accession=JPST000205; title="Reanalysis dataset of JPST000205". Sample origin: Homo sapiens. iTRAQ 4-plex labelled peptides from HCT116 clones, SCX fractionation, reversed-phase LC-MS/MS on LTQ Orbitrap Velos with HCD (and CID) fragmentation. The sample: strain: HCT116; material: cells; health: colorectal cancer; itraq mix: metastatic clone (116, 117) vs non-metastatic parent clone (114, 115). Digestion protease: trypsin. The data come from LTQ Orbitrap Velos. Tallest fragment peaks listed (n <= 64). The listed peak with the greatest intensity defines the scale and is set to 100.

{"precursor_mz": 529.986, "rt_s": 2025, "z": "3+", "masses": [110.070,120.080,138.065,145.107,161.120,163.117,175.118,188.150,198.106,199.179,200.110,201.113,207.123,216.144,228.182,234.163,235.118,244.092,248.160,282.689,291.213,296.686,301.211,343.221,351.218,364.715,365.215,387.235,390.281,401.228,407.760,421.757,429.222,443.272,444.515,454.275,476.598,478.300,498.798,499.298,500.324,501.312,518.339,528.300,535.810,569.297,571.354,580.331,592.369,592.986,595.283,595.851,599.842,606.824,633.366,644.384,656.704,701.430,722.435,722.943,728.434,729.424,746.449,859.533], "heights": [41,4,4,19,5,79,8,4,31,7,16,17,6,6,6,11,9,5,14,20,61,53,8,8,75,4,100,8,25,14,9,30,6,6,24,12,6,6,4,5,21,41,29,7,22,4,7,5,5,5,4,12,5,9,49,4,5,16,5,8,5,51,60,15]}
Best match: [iTRAQ4plex]-RPPPHILDQVK[iTRAQ4plex] (0.90)
Mods: an iTRAQ 4-plex tag on the N-terminus and an iTRAQ 4-plex tag on K11
Elemental formula: C67[13C]6H122N20[15N]2O17
Monoisotopic mass: 1586.9500 Da
Share of listed intensity explained: 62%
Cleavages seen: 10 of 10
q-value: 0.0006
From protein: Integrator complex subunit 1 (INTS1, Q8N201)
Residues: 844-854
Protein's organism: Homo sapiens
Measured neutral mass: 1586.936 Da
Assignments: 291.213 is y1, 390.281 is y2, 518.339 is y3, 633.366 is y4, 746.449 is y5, 859.533 is y6, 498.798 is y7++, 595.851 is y9++, 644.384 is y10++, 301.211 is b1, 248.160 is b3++, 592.369 is b4, 296.686 is b4++, 729.424 is b5, 365.215 is b5++, 421.757 is b6++, 478.300 is b7++, 535.810 is b8++, 599.842 is b9++, 500.324 is y3-H2O, 501.312 is y3-NH3, 728.434 is y5-H2O, 701.430 is a5, 207.123 is int(PH-CO), 235.118 is int(PH), 244.092 is int(DQ), 429.222 is int(PPPH), 110.070 is H immonium, 145.107 is intact tag, 499.298 is y7++ isotope